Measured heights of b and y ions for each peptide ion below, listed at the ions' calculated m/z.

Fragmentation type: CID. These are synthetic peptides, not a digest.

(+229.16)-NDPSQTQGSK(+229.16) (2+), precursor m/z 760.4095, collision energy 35
344.2131 110 b1
376.2757 40 y1
459.2401 879 b2
463.3078 30 y2
520.3292 90 y3
531.2931 10 y8^2+
556.2928 10 b3
643.3249 10 b4
648.3878 50 y4
749.4355 50 y5
771.3834 20 b5
872.4312 20 b6
877.4941 20 y6
964.5261 20 y7
1000.4897 40 b7
1057.5111 20 b8
1061.5789 999 y8
1144.5432 30 b9
1176.6058 40 y9

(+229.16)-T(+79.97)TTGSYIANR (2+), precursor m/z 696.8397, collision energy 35
289.1619 40 y2
360.1990 130 y3
390.7036 10 y7^2+
411.1842 370 b1
441.2274 10 y8^2+
473.2831 220 y4
491.7513 20 y9^2+
512.2319 40 b2
613.2796 40 b3
636.3464 190 y5
670.3010 160 b4
723.3784 130 y6
757.3331 20 b5
780.3999 350 y7
881.4476 340 y8
920.3964 120 b6
982.4952 999 y9
1033.4805 160 b7
1104.5176 100 b8
1218.5605 90 b9

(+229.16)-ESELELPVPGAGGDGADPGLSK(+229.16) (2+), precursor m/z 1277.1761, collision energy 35
376.2757 20 y1
446.2448 10 b2
463.3078 30 y2
575.2874 60 b3
576.3918 20 y3
633.4133 10 y4
688.3715 70 b4
714.3701 10 y14^2+
730.4661 999 y5
817.4141 280 b5
845.4930 30 y6
930.4982 410 b6
973.5516 270 y8
1027.5509 60 b7
1088.5785 30 y9
1098.0732 30 y21^2+
1126.6193 500 b8
1145.6000 30 y10
1202.6215 50 y11
1223.6721 50 b9
1330.6801 10 y13
1351.7307 50 b11
1427.7328 410 y14
1465.7736 10 b13
1526.8011 10 y15
1580.8005 260 b14
1623.8540 210 y16
1708.8591 20 b16
1736.9380 60 y17
1823.8861 430 b17
1865.9806 10 y18

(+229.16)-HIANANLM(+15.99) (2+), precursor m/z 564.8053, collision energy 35
166.0532 86 y1
279.1373 257 y2
367.2291 57 b1
368.7188 57 b5^2+
393.1802 114 y3
425.7403 714 b6^2+
464.2173 57 y4
480.3132 114 b2
482.2823 999 b7^2+
551.3503 228 b3
578.2603 57 y5
649.2974 57 y6
665.3932 143 b4
736.4304 257 b5
850.4733 428 b6
963.5573 400 b7

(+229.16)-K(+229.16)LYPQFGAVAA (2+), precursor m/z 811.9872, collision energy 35
544.8470 70 b5^2+
587.4281 30 b1
618.3813 90 b6^2+
646.8920 140 b7^2+
682.4105 849 b8^2+
700.5121 30 b2
731.9448 999 b9^2+
760.3988 50 y8
767.4633 370 b10^2+
863.5755 140 b3
923.4622 10 y9
1088.6869 30 b5
1235.7552 10 b6
1363.8138 10 b8

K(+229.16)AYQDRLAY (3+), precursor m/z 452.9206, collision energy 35
182.0812 290 y1
215.1548 10 b2^2+
253.1183 70 y2
296.6864 70 b3^2+
360.7157 130 b4^2+
366.2024 20 y3
383.1981 210 y6^2+
418.2292 60 b5^2+
429.3023 260 b2
464.7298 110 y7^2+
496.2798 100 b6^2+
522.3035 30 y4
552.8218 300 b7^2+
588.3403 999 b8^2+
592.3656 80 b3
637.3304 180 y5
765.3890 90 y6

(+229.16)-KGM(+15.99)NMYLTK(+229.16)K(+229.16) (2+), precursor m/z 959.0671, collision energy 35
358.2652 10 b1
376.2757 999 y1
415.2866 20 b2
485.7380 30 b6^2+
542.2800 20 b7^2+
555.8680 30 y5^2+
562.3220 10 b3
621.3882 30 y6^2+
676.3650 90 b4
678.4097 30 y7^2+
733.5336 70 y2
751.9274 60 y8^2+
771.4329 130 b9^2+
780.4381 20 y9^2+
807.4055 90 b5
834.5813 380 y3
947.6653 270 y4
970.4688 390 b6
1083.5529 440 b7
1110.7288 10 y5
1184.6005 30 b8
1241.7692 30 y6
1355.8121 20 y7
1502.8475 10 y8
1541.8584 519 b9
1559.8690 70 y9